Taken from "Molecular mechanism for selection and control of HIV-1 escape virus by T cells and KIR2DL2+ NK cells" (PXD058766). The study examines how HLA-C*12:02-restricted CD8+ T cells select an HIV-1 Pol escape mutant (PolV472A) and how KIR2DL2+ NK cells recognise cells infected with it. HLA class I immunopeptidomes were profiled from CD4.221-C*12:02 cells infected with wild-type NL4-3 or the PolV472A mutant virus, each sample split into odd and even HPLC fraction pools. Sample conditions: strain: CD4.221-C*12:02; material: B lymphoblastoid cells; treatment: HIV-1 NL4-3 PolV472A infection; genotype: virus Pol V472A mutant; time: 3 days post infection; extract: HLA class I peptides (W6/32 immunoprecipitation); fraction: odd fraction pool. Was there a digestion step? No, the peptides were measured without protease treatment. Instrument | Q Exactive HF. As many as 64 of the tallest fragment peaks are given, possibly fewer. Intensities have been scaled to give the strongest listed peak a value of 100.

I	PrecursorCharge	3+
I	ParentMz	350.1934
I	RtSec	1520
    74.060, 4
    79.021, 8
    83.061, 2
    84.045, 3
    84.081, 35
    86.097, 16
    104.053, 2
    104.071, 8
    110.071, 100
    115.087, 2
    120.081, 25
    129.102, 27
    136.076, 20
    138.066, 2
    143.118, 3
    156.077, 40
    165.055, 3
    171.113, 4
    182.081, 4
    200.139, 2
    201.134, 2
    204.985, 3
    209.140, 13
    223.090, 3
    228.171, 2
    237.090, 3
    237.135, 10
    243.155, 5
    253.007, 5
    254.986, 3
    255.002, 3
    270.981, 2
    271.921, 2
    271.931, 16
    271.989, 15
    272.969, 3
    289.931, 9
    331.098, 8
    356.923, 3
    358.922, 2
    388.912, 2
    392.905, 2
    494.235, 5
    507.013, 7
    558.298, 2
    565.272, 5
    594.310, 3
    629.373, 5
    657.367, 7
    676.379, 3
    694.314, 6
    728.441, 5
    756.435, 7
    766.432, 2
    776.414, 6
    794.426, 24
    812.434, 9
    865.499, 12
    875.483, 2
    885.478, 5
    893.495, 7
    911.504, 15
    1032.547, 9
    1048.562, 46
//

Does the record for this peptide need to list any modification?
No modification to report.

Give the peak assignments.
156.077 -> y1; 812.434 -> y7; 911.504 -> y8; 237.135 -> b2; 594.310 -> b5; 794.426 -> b7; 893.495 -> b8; 138.066 -> y1-H2O; 776.414 -> b7-H2O; 875.483 -> b8-H2O; 209.140 -> a2; 766.432 -> a7; 865.499 -> a8; 1048.562 -> precursor; 86.097 -> imm. L/I; 110.071 -> imm. H

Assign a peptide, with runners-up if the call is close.
  HVNSRISVH, 99%

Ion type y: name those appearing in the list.
y1, y7 and y8.

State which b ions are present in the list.
b2, b5, b7 and b8.